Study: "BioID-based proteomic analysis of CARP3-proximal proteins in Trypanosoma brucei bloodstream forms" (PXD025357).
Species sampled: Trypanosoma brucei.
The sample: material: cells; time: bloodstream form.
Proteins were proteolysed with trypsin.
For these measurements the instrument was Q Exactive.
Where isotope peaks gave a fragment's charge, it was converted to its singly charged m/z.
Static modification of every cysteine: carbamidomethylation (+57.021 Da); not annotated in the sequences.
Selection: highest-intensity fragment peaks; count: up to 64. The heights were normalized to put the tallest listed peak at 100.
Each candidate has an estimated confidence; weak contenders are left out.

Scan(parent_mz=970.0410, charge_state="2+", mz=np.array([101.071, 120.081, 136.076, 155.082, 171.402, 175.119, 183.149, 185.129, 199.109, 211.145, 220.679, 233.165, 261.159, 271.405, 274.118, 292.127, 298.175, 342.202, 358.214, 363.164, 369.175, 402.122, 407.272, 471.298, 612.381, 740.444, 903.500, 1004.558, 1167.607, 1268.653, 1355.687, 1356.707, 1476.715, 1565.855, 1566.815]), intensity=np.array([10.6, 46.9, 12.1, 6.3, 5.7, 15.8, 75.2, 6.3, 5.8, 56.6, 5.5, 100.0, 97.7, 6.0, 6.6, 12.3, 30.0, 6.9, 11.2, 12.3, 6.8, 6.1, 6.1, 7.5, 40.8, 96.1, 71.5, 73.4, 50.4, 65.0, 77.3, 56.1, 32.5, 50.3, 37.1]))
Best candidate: FLLPISTYTYGAPIVQR (confident, 99%)
Molecular formula: C93H143N21O24
Precursor error: +3.1 ppm
Bond coverage: 11 of 16
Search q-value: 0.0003
Species: Trypanosoma brucei
Precursor neutral mass: 1938.067 Da
Order not fixed by the main ion series: F1-L2, G11-A12, P13-Q16
Peaks accounted for: 101.071: immonium Q; 120.081: immonium F; 136.076: immonium Y; 175.119: y1; 183.149: internal LP-CO; 211.145: internal LP; 233.165: a2; 261.159: b2; 292.127: internal YGA; 298.175: internal PIS; 471.298: b4; 612.381: y5; 740.444: y7; 903.500: y8; 1004.558: y9; 1167.607: y10; 1268.653: y11; 1355.687: y12; 1565.855: y14